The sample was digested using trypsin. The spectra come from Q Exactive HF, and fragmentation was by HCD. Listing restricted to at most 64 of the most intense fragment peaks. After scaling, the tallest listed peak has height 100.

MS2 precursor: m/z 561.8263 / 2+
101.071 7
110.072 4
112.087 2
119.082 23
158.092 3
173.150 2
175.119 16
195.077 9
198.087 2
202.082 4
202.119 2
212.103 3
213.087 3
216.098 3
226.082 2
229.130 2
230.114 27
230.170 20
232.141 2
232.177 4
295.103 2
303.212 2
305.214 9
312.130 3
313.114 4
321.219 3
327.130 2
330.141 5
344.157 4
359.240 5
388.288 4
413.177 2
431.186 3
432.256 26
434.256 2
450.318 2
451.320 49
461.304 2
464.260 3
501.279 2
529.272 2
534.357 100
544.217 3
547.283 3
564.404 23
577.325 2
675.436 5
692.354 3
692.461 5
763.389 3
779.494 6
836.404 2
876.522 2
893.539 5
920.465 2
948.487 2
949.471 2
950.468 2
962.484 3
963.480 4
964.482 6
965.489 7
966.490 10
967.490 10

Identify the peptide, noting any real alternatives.
TQNSQIK[+304.2071] (near certain, 99%)

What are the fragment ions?
451.320,y1
230.114,b2
564.404,y2
305.214,whole tag
101.071,Imm-Q
779.494,y4
893.539,y5
692.461,y3
330.141,internal QNS
675.436,y3-NH3
344.157,b3
312.130,internal QNS-H2O
212.103,b2-H2O
213.087,b2-NH3
431.186,b4
202.119,a2
413.177,b4-H2O
327.130,b3-NH3

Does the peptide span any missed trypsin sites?
None present.

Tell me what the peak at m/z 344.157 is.
The annotation at m/z 344.157 is b3, which stands for the first 3 residues (TQN), charge 1+.